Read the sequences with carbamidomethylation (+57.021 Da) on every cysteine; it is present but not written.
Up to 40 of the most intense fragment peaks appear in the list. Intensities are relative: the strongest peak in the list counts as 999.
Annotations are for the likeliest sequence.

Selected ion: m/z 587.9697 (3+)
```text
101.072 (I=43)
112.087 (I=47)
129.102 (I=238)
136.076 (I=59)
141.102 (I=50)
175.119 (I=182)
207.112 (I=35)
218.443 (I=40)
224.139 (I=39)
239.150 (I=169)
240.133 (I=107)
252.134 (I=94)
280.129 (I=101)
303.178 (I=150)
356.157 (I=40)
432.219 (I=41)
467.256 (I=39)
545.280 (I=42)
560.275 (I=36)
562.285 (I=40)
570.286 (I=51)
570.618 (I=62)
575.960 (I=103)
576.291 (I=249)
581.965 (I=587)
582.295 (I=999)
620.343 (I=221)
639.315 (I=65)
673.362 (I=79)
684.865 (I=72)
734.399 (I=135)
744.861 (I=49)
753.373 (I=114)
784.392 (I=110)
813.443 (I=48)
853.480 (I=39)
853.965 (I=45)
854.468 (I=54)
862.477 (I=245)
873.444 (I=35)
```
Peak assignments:
175.119: y1
303.178: y3
432.219: y4
560.275: y5
673.362: y6
873.444: y8
620.343: y11^2+
753.373: y13^2+
545.280: y14^3+
784.392: y7-H2O
744.861: y13-NH3^2+
239.150: b2-H2O
240.133: b2-NH3
101.072: a1
581.965: precursor-H2O^3+
582.295: precursor-NH3^3+
112.087: immonium R-NH3
Possible peptides:
  QKVEPLRAELQEGAR + a calcium ion in place of two protons (+37.947 Da) (site open) - highly likely
From protein: Apolipoprotein A-I (APOA1, P02647) | Organism: Homo sapiens | Measured neutral mass: 1760.887 Da

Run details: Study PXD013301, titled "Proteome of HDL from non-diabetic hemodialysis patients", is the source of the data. Taxon: Homo sapiens. Conditions of this sample: material: HDL from plasma; clinical group: hemodialysis, non-diabetic. Proteins were cut into peptides with trypsin. Analysis was carried out on Q Exactive.